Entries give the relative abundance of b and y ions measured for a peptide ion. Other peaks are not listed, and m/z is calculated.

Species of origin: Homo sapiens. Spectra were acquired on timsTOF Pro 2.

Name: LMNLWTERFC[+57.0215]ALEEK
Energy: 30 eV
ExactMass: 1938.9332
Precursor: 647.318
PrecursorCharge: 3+
mass/charge,Relative,Ion
245.132,30.2,b(2)
276.155,3.4,y(2)
359.175,67.9,b(3)
405.198,31.3,y(3)
472.259,43.0,b(4)
518.282,34.7,y(4)
526.763,3.4,y(8)++
589.319,39.2,y(5)
591.285,61.5,y(9)++
641.808,70.6,y(10)++
658.338,41.9,b(5)
711.836,34.4,b(11)++
734.848,57.7,y(11)++
749.350,38.9,y(6)
759.386,20.0,b(6)
791.390,69.4,y(12)++
848.412,84.9,y(13)++
913.932,100.0,y(14)++
1052.519,4.2,y(8)
1181.562,14.3,y(9)
1191.598,30.9,b(9)
1282.610,8.3,y(10)
$$$$

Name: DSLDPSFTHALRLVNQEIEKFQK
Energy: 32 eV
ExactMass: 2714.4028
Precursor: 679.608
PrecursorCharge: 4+
mass/charge,Relative,Ion
431.177,40.4,b(4)
461.256,99.3,y(7)++
679.377,94.5,y(5)
688.383,100.0,y(11)++
792.461,58.2,y(6)
822.975,53.4,y(13)++
863.378,70.6,b(8)
1051.081,43.8,y(17)++
1094.597,60.9,y(18)++
1143.124,57.5,y(19)++
$$$$

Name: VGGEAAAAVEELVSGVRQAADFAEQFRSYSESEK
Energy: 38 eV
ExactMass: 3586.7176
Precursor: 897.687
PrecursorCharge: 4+
mass/charge,Relative,Ion
343.161,37.7,b(4)
414.198,43.0,b(5)
485.235,57.4,b(6)
556.273,41.4,b(7)
627.310,80.3,b(8)
726.378,48.4,b(9)
804.370,32.0,y(13)++
855.421,36.5,b(10)
897.971,100.0,b(19)++
984.463,11.1,b(11)
1283.648,29.5,b(14)
$$$$

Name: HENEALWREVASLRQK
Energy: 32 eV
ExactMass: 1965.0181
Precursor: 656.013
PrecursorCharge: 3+
mass/charge,Relative,Ion
267.109,58.1,b(2)
381.152,60.2,b(3)
510.194,58.1,b(4)
518.752,70.7,b(8)++
543.823,75.9,y(9)++
583.273,69.1,b(9)++
631.389,56.0,y(5)
632.807,90.6,b(10)++
636.862,58.1,y(10)++
694.315,51.9,b(6)
702.426,67.0,y(6)
728.923,51.3,y(12)++
793.444,33.0,y(13)++
850.466,100.0,y(14)++
910.464,45.0,b(15)++
914.987,52.9,y(15)++
$$$$

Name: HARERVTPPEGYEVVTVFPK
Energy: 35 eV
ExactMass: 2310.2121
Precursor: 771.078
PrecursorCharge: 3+
mass/charge,Relative,Ion
244.166,74.9,y(2)
365.204,100.0,b(3)
391.234,68.7,y(3)
490.302,96.6,y(4)
494.247,27.2,b(4)
587.310,41.5,b(10)++
591.350,40.1,y(5)
615.821,51.0,b(11)++
697.352,75.5,b(12)++
761.873,59.9,b(13)++
811.408,55.1,b(14)++
860.942,64.6,b(15)++
911.466,76.9,b(16)++
947.517,66.7,b(8)
961.000,82.3,b(17)++
1034.534,8.2,b(18)++
1044.570,69.4,b(9)
1087.584,41.5,y(19)++
1138.614,23.8,y(10)
$$$$

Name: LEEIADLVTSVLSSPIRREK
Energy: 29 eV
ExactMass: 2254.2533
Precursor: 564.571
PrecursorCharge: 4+
mass/charge,Relative,Ion
372.177,54.4,b(3)
443.267,83.8,y(7)++
485.261,43.5,b(4)
486.783,63.3,y(8)++
543.325,69.6,y(9)++
556.298,53.9,b(5)
592.859,58.6,y(10)++
636.375,100.0,y(11)++
671.325,43.5,b(6)
686.899,53.4,y(12)++
736.433,55.5,y(13)++
784.409,21.5,b(7)
792.975,75.9,y(14)++
883.477,63.9,b(8)
$$$$